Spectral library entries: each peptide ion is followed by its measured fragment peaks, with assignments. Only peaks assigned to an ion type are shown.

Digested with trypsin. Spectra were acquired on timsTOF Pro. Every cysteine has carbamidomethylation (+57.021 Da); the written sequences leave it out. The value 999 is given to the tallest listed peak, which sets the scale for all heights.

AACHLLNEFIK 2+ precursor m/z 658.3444
> 260.192  93 y2
> 261.159  87 internal-FI
> 298.094  181 internal-CH
> 303.114  235 b3
> 391.161  72 internal-NEF
> 412.177  289 a4
> 440.169  512 b4
> 507.288  352 y8++
> 536.308  76 y4
> 553.255  578 b5
> 578.309  165 y9-H2O++
> 587.304  358 y9++
> 622.824  109 y10++
> 633.323  63 y5-NH3
> 666.333  400 b6
> 763.431  716 y6
> 780.376  239 b7
> 876.518  520 y7
> 881.431  174 a8
> 909.420  999 b8
> 1013.576  403 y8
> 1056.479  504 b9
> 1156.586  301 y9-NH3
> 1173.611  71 y9
Match probability: 99%